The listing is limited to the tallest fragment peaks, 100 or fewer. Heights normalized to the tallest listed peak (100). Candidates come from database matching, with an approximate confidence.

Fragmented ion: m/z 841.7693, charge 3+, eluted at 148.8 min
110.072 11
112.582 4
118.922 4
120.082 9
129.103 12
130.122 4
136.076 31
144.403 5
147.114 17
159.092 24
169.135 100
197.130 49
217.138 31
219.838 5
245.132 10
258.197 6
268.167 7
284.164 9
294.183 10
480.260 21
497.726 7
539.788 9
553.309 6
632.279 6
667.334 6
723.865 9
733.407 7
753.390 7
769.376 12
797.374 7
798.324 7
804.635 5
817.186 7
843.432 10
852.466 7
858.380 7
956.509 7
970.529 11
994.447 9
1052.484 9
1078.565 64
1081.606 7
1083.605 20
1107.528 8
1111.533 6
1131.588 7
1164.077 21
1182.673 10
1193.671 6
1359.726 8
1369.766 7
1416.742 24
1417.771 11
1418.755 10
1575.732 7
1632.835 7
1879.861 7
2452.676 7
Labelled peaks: y1 (147.114), y2 (294.183), y3 (480.260), y6 (753.390), y7 (852.466), y9 (1078.565), y9++ (539.788), y12 (1359.726), y13 (1416.742), y21++ (1164.077), b2 (197.130), b3 (284.164), b6 (632.279), b9 (994.447), b9++ (497.726), b10 (1107.528), y1-H2O (129.103), a2 (169.135), IGP internal (268.167), imm. H (110.072), imm. F (120.082), imm. W (159.092)
Assignment: PVSSC(cam)TPQHIGPAIPEVSSVWFK
Posterior probability: 99%
Other candidates: -
Molecular formula: C115H175N29O33S
Calculated monoisotopic mass: 2522.2628 Da
Precursor error: +9.2 ppm
Bond coverage: 12 of 22
Precursor neutral mass: 2522.286 Da
Residues the ladder does not order: P1-V2, S4-T6, P7-H9, P12-I14, P15-E16, S18-V20

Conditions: Species: Homo sapiens. Experimental condition: material: cell line. The protease used was trypsin. Fragmentation was carried out by HCD.